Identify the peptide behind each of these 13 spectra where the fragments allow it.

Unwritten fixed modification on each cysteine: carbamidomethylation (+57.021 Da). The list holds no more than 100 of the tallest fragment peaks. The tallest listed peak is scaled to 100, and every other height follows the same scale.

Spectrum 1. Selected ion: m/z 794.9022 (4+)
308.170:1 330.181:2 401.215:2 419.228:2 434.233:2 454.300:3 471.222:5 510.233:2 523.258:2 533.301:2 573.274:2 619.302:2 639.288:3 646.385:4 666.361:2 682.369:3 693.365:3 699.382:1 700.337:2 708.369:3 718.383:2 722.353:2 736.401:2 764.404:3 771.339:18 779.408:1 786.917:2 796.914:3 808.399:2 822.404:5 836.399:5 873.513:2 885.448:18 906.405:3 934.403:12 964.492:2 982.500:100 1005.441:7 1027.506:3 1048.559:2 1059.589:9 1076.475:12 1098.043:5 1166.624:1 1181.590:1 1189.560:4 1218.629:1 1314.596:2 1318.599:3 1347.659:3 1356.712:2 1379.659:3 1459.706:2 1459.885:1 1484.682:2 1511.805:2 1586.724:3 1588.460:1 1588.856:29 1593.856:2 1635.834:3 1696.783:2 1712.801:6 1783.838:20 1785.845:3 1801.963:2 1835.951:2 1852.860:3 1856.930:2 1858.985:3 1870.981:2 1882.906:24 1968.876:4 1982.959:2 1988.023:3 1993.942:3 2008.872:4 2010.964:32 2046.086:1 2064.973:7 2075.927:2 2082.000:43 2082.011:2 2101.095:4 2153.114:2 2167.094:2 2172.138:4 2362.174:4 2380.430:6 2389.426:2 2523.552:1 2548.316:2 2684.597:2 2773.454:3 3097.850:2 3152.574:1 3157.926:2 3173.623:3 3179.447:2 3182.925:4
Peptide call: AHVDSFNYAALEGLSHAVQAIPPFEFAFK - firm
Matched peaks: y8 = 982.50, b20 = 2082.00, b19 = 2010.96, b18 = 1882.91, b17 = 1783.84, b7 = 771.34, y7 = 885.45, b8 = 934.40, b10 = 1076.48, b9 = 1005.44, b20-17 = 2064.97, b16 = 1712.80, b21(2+) = 1098.04, internal-PPFE = 471.22, y19 = 2101.10, b11 = 1189.56, y20 = 2172.14, y18 = 1988.02, y17 = 1858.99, a8 = 906.41, b12 = 1318.60, b6-18 = 639.29, b19-17 = 1993.94, y16 = 1801.96, y8-18 = 964.49, b5 = 510.23, internal-YAAL = 419.23, a19 = 1982.96, y10 = 1166.62, b3 = 308.17

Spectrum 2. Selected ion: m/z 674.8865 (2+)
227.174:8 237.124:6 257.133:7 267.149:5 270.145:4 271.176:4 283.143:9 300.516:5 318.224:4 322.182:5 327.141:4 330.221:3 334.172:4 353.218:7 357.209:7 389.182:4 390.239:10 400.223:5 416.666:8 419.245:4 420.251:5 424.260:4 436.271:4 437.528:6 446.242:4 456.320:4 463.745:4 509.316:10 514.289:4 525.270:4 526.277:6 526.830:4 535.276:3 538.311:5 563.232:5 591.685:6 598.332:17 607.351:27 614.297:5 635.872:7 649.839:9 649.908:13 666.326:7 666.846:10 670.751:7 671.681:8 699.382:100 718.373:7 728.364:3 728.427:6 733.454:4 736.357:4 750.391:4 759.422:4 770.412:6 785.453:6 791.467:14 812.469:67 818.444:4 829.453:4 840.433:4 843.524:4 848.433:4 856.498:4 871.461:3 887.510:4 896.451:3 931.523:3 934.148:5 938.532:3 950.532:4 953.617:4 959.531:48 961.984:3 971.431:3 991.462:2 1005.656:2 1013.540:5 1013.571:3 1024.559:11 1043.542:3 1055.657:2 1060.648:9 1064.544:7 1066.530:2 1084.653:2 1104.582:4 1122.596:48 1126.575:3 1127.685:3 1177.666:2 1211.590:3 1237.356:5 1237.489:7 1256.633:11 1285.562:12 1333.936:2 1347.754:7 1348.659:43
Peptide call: LLYFLTYFIR - firm
Matched peaks: y5 = 699.38, y6 = 812.47, y8 = 1122.60, y7 = 959.53, y4 = 598.33, b3 = 390.24, b2 = 227.17, internal-YFLT = 525.27, y8-18 = 1104.58, y2-17 = 271.18

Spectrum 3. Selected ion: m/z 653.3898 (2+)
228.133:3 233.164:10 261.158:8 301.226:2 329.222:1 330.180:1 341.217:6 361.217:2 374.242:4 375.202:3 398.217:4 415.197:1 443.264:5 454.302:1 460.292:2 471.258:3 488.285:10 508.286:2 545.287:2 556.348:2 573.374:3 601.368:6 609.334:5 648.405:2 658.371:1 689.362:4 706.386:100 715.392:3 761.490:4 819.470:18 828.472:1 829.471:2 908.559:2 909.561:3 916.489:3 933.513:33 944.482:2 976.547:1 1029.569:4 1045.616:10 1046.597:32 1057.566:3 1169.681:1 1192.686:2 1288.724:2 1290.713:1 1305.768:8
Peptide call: LFHFLGIFLAK - firm
Matched peaks: a2 = 233.16, y9 = 1045.62, b2 = 261.16, parent = 1305.77, y7 = 761.49, b3 = 398.22, b6 = 715.39, y8 = 908.56, y6 = 648.41, y4-18 = 460.29, b4 = 545.29, y10 = 1192.69, b7 = 828.47, b5 = 658.37

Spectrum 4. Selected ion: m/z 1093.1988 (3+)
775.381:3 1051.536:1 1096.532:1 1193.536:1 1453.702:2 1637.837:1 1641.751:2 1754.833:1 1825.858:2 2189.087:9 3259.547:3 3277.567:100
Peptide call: VASLSHEEPQDVYWLAQCLYLTAQYHR - tentative
Matched peaks: parent = 3277.57, y6 = 775.38, b16 = 1825.86, b14 = 1641.75, y8 = 1051.54, b15 = 1754.83, b11 = 1193.54

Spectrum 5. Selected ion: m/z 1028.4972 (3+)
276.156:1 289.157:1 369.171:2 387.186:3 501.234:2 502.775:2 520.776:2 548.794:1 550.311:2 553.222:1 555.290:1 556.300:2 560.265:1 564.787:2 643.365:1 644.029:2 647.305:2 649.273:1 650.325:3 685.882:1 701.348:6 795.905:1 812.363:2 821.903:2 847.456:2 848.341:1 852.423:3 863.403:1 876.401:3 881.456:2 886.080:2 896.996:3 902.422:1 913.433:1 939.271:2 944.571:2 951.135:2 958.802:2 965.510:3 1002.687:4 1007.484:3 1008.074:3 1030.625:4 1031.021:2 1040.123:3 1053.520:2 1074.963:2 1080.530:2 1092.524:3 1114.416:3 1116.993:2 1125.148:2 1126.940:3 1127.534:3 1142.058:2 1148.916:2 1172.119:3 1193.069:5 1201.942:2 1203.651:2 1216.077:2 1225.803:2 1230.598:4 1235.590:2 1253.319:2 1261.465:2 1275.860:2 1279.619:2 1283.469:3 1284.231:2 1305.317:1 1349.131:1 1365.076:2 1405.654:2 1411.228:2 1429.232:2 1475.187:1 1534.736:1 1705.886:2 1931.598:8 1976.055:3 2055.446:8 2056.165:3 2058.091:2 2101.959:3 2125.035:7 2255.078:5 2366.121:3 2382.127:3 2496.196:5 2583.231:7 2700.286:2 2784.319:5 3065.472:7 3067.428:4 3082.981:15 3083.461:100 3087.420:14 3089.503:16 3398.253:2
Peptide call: ADLSNSLEEIYVHNM(ox)GESILYQWVEK - good
Matched peaks: parent = 3083.46, y21 = 2583.23, y17 = 2125.04, b7 = 701.35, y23 = 2784.32, y20 = 2496.20, b19-17 = 2101.96, y18(2+) = 1127.53, y7 = 965.51, y19-17 = 2366.12, b4 = 387.19, y6 = 852.42, b11 = 1235.59, b8-18 = 812.36, b4-18 = 369.17, b5 = 501.23, y22(2+) = 1349.13, y2 = 276.16

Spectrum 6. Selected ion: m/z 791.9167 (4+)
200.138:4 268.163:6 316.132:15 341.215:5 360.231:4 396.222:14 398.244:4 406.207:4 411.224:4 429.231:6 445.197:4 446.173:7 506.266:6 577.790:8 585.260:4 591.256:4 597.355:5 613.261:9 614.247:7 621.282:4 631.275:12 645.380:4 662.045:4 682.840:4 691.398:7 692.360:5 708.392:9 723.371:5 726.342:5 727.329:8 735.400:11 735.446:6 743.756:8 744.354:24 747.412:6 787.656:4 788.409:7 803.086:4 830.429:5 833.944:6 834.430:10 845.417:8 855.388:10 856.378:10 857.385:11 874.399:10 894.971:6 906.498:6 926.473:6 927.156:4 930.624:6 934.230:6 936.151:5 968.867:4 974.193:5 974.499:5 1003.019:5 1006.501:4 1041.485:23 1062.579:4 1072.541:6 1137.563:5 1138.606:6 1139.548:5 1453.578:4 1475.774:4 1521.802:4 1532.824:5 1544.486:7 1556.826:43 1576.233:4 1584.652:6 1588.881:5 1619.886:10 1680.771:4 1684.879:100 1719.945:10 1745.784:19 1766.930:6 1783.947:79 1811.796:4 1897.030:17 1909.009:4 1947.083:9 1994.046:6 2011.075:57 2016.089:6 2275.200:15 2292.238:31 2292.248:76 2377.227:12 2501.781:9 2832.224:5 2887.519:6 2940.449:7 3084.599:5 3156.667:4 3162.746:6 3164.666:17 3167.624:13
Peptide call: WEESVLEPALNIVQSFIQGHKPTAM(ox)PVK - good
Matched peaks: y15 = 1684.88, y16 = 1783.95, y21 = 2292.25, y18 = 2011.08, y14 = 1556.83, b6 = 744.35, b9 = 1041.49, y17 = 1897.03, b2 = 316.13, internal-PALN = 396.22, b5 = 631.28, y13(2+) = 735.40, b7-18 = 855.39, y15-17(2+) = 834.43, y16-64 = 1719.95, y18-64 = 1947.08, b5-18 = 613.26, y15-18(2+) = 833.94, y18-17 = 1994.05, y16-17 = 1766.93, internal-ESVL = 429.23, internal-LNI = 341.22, b6-18 = 726.34, parent-17(4+) = 787.66, internal-LEPA = 411.22, y19(2+) = 1062.58

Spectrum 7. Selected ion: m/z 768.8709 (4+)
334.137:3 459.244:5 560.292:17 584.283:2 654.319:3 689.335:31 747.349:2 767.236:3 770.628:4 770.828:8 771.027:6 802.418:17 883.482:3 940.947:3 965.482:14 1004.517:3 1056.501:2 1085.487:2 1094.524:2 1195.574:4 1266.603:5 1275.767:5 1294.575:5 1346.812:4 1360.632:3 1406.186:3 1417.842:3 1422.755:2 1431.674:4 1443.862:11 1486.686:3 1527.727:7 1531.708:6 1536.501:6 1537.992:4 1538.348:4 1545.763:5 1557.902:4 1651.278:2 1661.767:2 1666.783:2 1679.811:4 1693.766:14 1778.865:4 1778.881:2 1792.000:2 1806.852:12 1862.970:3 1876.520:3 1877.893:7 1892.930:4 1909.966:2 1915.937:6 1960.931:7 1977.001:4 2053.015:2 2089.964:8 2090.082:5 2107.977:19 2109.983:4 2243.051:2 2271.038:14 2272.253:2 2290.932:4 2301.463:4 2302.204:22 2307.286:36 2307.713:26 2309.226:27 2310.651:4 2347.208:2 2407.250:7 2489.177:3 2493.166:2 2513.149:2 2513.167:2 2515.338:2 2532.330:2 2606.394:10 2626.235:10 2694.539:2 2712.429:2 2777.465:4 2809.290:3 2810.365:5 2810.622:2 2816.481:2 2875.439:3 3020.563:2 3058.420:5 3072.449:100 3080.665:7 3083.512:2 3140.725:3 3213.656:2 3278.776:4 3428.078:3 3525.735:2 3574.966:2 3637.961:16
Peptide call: DFALHYCLHHVHYLATEYLETHFR - firm
Matched peaks: parent = 3072.45, y5 = 689.34, b17 = 2107.98, y6 = 802.42, y4 = 560.29, y7 = 965.48, b13 = 1693.77, b18 = 2271.04, b14 = 1806.85, y20 = 2626.24, b17-18 = 2089.96, b15 = 1877.89, b16-18 = 1960.93, y15 = 1915.94, y10 = 1266.60, y3 = 459.24, y22 = 2810.37, b10 = 1294.58, y9 = 1195.57, y13 = 1679.81, a14 = 1778.87, y19 = 2489.18, b3 = 334.14, y14 = 1778.88, b5 = 584.28, y16 = 2053.02, y8 = 1094.52, b6 = 747.35, a18 = 2243.05, b20 = 2513.17

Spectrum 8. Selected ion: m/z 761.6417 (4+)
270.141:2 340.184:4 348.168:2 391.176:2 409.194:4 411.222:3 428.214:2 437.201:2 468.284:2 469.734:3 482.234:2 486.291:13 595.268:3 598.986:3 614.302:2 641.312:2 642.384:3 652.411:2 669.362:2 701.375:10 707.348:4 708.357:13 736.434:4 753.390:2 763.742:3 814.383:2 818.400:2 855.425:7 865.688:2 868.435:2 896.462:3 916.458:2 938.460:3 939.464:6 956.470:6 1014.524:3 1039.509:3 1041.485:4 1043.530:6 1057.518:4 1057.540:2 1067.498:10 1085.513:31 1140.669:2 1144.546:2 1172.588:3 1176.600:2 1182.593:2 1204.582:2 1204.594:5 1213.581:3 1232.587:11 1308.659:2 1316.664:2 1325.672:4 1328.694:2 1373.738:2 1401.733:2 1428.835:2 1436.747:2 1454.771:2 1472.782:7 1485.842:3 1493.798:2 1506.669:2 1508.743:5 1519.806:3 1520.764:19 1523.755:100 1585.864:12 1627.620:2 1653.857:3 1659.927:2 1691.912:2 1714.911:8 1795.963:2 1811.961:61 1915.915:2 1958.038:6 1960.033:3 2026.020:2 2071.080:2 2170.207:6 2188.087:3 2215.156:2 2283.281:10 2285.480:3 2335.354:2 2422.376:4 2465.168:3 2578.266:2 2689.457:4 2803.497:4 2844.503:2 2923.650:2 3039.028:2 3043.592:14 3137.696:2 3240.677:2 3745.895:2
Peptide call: DRHWLFTEFPELAPSHSHLTGVPLEK - firm
Matched peaks: y17 = 1811.96, b8 = 1085.51, y4 = 486.29, b5 = 708.36, y15 = 1585.86, b9 = 1232.59, y13(2+) = 701.38, b8-18 = 1067.50, y16 = 1714.91, b6 = 855.43, y14 = 1472.78, b7 = 956.47, a8 = 1057.52, internal-PEL = 340.18, b3 = 409.19, internal-PELA = 411.22, b4 = 595.27, b7-18 = 938.46, b7-18(2+) = 469.73, y6 = 642.38, a9 = 1204.58, b6(2+) = 428.21, y14-18 = 1454.77, y13 = 1401.73, y4-18 = 468.28

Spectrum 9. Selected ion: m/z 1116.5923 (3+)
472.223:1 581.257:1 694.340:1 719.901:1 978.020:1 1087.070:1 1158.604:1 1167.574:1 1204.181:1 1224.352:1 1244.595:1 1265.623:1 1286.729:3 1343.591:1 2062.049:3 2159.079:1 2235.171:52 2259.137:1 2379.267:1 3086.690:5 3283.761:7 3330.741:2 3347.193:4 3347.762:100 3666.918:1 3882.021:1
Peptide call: M(ox)NPLGSGLALAISHASHFLQPPPHQSIIIER - tentative
Matched peaks: parent = 3347.76, y29 = 3086.69, y11 = 1286.73, b20 = 2062.05, b4 = 472.22, b21 = 2159.08

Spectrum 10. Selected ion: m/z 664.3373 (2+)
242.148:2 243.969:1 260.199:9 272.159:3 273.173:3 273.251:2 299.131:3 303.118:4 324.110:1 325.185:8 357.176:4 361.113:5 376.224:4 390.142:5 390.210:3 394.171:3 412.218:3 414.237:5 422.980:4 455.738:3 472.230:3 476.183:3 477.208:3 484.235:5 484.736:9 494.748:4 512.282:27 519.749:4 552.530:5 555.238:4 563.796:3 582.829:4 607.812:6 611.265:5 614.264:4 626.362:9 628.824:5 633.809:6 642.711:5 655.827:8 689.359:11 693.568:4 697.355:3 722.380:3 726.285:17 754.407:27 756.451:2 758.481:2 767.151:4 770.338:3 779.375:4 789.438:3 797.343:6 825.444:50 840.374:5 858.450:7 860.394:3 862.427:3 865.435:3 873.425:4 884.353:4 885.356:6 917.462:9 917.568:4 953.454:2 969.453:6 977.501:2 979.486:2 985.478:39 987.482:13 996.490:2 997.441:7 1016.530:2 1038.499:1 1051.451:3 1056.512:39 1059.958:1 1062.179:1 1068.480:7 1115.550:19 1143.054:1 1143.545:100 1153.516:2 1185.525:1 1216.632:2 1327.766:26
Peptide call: AISACAELHDLK - firm
Matched peaks: y10 = 1143.55, y7 = 825.44, y8 = 985.48, y9 = 1056.51, y4 = 512.28, y6 = 754.41, y8-17(2+) = 484.74, y2 = 260.20, b4-18 = 325.19, parent-17(2+) = 655.83, b10 = 1068.48, y8-18(2+) = 484.24, y11(2+) = 628.82, internal-SACA = 390.14, y9-18(2+) = 519.75, b3 = 272.16, b9 = 953.45, y9-18 = 1038.50

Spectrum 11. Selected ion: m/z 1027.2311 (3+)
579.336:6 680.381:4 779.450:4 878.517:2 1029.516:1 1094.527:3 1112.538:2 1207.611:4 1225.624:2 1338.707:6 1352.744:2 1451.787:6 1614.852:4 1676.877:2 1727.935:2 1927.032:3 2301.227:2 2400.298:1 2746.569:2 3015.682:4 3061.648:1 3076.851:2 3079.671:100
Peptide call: M(ox)ADPAKNPALSILLYIQAFQVVTPHLGR - good
Matched peaks: parent = 3079.67, y5 = 579.34, b13 = 1338.71, b14 = 1451.79, y6 = 680.38, b15 = 1614.85, b12-18 = 1207.61, y7 = 779.45, b18 = 1927.03, b11-18 = 1094.53, b12 = 1225.62, y8 = 878.52, b21 = 2301.23, b11 = 1112.54, b16 = 1727.94, y12 = 1352.74, y25 = 2746.57, b22 = 2400.30

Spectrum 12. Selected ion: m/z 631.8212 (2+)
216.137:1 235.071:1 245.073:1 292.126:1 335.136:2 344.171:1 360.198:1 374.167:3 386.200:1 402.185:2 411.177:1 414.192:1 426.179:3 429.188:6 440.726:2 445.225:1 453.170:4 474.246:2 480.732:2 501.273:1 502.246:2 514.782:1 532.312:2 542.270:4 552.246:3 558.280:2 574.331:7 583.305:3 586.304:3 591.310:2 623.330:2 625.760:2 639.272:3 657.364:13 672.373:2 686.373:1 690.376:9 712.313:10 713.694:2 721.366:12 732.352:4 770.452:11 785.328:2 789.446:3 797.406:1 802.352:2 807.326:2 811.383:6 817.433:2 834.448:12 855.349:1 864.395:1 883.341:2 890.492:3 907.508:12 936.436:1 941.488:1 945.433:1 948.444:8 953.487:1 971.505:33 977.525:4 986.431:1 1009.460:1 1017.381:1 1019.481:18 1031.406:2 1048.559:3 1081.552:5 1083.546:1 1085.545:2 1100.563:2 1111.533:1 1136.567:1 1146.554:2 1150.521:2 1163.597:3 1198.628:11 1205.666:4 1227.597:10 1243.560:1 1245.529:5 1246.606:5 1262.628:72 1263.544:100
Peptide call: YQHLM(ox)TINAR - firm
Matched peaks: parent = 1262.63, y8 = 971.51, y6-64 = 657.36, y6 = 721.37, y7 = 834.45, y8-64 = 907.51, y7-64 = 770.45, y5 = 574.33, b3 = 429.19, y9-18 = 1081.55, b4 = 542.27, y8-18 = 953.49, b3-18 = 411.18, b2 = 292.13, y3 = 360.20

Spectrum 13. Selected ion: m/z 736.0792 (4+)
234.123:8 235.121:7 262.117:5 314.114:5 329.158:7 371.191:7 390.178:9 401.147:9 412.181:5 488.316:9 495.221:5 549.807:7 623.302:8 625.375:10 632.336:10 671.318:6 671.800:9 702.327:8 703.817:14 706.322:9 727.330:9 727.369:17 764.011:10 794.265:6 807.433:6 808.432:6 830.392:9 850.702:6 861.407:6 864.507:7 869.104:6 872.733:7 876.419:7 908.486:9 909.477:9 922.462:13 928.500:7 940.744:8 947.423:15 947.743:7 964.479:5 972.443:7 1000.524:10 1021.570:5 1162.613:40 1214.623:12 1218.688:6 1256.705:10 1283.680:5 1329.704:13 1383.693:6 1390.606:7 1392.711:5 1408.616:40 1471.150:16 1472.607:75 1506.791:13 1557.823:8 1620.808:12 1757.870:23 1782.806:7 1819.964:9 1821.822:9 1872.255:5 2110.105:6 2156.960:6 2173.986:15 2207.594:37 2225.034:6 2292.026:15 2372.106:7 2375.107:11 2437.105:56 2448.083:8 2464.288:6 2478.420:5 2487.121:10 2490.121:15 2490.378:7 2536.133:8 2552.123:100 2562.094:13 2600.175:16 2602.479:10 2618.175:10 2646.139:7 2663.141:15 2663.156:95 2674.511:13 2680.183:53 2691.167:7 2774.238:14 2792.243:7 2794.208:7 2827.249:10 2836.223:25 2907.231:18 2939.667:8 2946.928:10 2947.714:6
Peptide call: NFQDFDCQEHDIETPHGM(ox)VHVTIR - firm
Matched peaks: y21 = 2552.12, y22-17 = 2663.16, y20 = 2437.11, y22 = 2680.18, y10 = 1162.61, y15 = 1757.87, parent(2+) = 1471.15, y14 = 1620.81, y23 = 2827.25, y19(3+) = 764.01, y5 = 625.38, y11(2+) = 632.34, b3 = 390.18, y4 = 488.32, a2 = 234.12, y8-64 = 864.51, y8 = 928.50, y18-18 = 2156.96, internal-EHDI = 495.22, b2 = 262.12, y12 = 1392.71

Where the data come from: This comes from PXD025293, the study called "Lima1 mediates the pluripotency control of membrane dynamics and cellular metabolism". The biological source of the sample is Mus musculus. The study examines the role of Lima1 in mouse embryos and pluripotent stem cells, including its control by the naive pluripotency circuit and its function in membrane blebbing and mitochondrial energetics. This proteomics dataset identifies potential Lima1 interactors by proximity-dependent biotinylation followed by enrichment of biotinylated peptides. Proteolysis was carried out with trypsin. Tandem mass spectra were obtained on timsTOF Pro. Fragments with a clear isotope pattern were recalculated as singly charged ions.